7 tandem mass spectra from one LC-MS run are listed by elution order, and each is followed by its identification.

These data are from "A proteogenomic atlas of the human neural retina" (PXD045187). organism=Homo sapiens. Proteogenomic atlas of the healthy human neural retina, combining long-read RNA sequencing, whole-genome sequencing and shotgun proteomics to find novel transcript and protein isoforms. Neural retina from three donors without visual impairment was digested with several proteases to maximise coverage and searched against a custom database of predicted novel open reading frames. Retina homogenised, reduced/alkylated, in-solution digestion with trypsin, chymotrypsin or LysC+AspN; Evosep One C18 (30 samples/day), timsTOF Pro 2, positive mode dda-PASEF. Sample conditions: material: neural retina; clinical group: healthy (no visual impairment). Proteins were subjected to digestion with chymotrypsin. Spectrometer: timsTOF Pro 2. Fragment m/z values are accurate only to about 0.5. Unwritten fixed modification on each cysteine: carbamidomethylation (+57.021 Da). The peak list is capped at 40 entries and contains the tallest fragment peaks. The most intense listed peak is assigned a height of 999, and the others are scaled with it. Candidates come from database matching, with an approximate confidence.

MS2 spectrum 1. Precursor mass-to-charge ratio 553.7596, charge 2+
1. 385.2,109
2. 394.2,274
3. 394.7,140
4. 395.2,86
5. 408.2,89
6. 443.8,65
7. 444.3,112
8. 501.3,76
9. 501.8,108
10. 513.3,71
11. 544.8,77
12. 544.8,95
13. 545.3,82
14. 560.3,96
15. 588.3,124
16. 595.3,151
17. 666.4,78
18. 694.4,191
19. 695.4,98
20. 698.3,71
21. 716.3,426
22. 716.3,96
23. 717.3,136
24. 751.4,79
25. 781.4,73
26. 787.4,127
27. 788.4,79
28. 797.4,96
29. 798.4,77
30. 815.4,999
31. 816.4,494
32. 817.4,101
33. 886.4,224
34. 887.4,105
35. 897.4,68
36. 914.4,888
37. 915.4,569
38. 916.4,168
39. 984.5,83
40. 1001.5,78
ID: GYTEHQVVSS
Chance of being right: 99%
Other possibilities: nothing close
Marked peaks:
408.2  b(7)^2
443.8  y(8)^2
501.3  y(5)-18
544.8  prec-18^2
560.3  a(5)
588.3  b(5)
698.3  b(6)-18
716.3  b(6)
787.4  a(7)
797.4  b(7)-18
815.4  b(7)
816.4  b(7) isotope
886.4  y(8)
887.4  y(8) isotope
897.4  b(8)-17
914.4  b(8)
915.4  b(8) isotope
984.5  b(9)-17
1001.5  b(9)

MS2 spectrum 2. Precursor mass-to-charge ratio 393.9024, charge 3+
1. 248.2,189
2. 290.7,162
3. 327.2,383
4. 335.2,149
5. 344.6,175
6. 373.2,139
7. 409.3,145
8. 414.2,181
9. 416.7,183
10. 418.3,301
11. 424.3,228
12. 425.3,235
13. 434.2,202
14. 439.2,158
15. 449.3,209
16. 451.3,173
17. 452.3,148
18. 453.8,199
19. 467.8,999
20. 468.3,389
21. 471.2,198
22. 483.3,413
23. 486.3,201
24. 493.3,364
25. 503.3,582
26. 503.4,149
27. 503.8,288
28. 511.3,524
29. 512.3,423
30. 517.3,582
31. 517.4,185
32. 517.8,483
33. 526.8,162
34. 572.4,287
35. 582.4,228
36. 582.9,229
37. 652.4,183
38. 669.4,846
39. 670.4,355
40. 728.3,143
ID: LRPGSPARVVQ
Chance of being right: 99%
Other possibilities: nothing close
Marked peaks:
327.2  y(3)-18
335.2  y(6)^2
418.3  b(8)^2
424.3  b(4)
467.8  b(9)^2
483.3  y(4)-18
511.3  b(5)
517.3  b(10)^2
572.4  y(5)
669.4  y(6)
670.4  y(6) isotope

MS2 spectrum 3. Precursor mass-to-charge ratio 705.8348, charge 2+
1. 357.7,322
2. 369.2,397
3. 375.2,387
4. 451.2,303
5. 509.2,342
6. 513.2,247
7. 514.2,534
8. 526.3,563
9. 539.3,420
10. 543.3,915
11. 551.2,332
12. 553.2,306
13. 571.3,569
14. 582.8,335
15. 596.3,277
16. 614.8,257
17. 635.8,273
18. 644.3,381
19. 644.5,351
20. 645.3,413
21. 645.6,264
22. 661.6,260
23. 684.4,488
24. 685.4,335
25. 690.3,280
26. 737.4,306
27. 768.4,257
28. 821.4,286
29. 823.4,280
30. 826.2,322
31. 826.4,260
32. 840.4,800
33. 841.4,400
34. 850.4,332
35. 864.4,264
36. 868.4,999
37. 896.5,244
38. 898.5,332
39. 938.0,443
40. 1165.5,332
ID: MAPSPSPVTPAQNN
Chance of being right: 90%
Other possibilities: nothing close
Marked peaks:
369.2  b(4)-18
375.2  y(3)
543.3  y(5)
553.2  b(6)-18
571.3  b(6)
644.3  y(6)
823.4  y(8)-17
840.4  y(8)
841.4  y(8) isotope
850.4  b(9)-18
868.4  b(9)

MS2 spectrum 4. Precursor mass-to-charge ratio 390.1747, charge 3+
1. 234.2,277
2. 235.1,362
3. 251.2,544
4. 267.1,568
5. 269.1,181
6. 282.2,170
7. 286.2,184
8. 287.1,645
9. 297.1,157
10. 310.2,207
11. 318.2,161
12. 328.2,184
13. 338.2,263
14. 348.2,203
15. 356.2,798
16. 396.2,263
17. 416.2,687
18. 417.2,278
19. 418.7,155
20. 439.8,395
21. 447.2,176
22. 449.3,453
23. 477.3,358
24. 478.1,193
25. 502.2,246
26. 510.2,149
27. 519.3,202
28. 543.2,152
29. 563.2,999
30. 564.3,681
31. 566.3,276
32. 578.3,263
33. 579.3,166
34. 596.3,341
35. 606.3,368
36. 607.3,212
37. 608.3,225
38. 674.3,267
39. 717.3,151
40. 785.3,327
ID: LHPEEFEHM
Chance of being right: 99%
Other possibilities: nothing close
Marked peaks:
251.2  b(2)
269.1  y(2)-18
282.2  y(4)^2
287.1  y(2)
348.2  b(3)
416.2  y(3)
477.3  b(4)
510.2  b(8)^2
519.3  y(8)-18^2
563.2  y(4)
606.3  b(5)
674.3  y(5)-18

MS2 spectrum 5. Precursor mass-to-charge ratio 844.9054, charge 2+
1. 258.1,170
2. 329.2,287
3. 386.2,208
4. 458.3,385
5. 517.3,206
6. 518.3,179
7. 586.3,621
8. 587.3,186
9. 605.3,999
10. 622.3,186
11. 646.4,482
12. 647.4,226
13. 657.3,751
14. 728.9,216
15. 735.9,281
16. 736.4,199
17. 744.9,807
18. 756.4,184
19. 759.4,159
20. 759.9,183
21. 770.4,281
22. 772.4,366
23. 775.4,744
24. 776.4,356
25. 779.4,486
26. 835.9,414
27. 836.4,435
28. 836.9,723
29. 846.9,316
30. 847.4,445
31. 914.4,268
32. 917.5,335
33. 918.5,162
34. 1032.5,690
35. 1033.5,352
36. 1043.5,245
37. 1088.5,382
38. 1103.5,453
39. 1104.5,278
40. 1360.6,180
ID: SLQEQADAAEERAGTL
Chance of being right: 99%
Other possibilities: nothing close
Marked peaks:
329.2  b(3)
458.3  b(4)
517.3  y(5)
586.3  b(5)
587.3  b(5) isotope
646.4  y(6)
647.4  y(6) isotope
657.3  b(6)
728.9  b(14)^2
735.9  y(14)-18^2
744.9  y(14)^2
770.4  b(15)-18^2
772.4  b(7)
775.4  y(7)
776.4  y(7) isotope
779.4  b(15)^2
835.9  prec-18^2
914.4  b(9)
917.5  y(9)
918.5  y(9) isotope
1032.5  y(10)
1033.5  y(10) isotope
1043.5  b(10)
1103.5  y(11)
1104.5  y(11) isotope
1360.6  y(13)

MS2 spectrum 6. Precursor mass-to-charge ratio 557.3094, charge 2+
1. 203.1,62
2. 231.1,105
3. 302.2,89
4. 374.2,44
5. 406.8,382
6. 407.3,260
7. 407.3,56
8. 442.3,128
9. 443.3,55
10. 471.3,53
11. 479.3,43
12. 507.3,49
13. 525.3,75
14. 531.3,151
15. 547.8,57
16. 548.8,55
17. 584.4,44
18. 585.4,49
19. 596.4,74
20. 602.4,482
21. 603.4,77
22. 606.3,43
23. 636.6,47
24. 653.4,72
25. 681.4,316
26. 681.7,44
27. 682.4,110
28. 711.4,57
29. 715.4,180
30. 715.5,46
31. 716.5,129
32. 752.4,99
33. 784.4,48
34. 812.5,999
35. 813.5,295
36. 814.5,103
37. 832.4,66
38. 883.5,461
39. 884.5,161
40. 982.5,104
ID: TEAPLAKDGVL
Chance of being right: 99%
Other possibilities: nothing close
Marked peaks:
203.1  a(2)
231.1  b(2) or y(2)
302.2  b(3)
406.8  y(8)^2
442.3  y(9)^2 or b(9)^2
531.3  y(5)
584.4  y(6)-18
585.4  y(6)-17
602.4  y(6)
603.4  y(6) isotope
711.4  b(7)
715.4  y(7)
812.5  y(8)
813.5  y(8) isotope
883.5  y(9)
884.5  y(9) isotope
982.5  b(10)

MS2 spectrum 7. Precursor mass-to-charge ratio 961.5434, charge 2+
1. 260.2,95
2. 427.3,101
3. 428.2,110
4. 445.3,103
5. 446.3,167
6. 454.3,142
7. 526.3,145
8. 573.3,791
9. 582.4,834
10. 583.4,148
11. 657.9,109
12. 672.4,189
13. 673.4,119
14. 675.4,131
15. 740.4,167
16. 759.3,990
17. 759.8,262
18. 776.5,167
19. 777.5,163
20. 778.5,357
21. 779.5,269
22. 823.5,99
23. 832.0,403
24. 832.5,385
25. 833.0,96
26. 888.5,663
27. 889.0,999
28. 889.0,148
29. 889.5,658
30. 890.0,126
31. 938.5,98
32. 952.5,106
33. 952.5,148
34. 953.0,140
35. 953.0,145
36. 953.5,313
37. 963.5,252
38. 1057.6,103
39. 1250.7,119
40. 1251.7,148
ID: IRLAQPVSGTQVVQGQIQ
Chance of being right: 99%
Other possibilities: nothing close
Marked peaks:
260.2  y(2)
427.3  y(4)-18
428.2  y(4)-17
445.3  y(4)
454.3  b(4)
573.3  y(5)
582.4  b(5)
583.4  b(5) isotope
672.4  y(6)
675.4  b(13)^2
778.5  b(7)
832.0  b(16)^2
888.5  b(17)^2
952.5  prec-18^2
1057.6  y(10)
1250.7  b(12)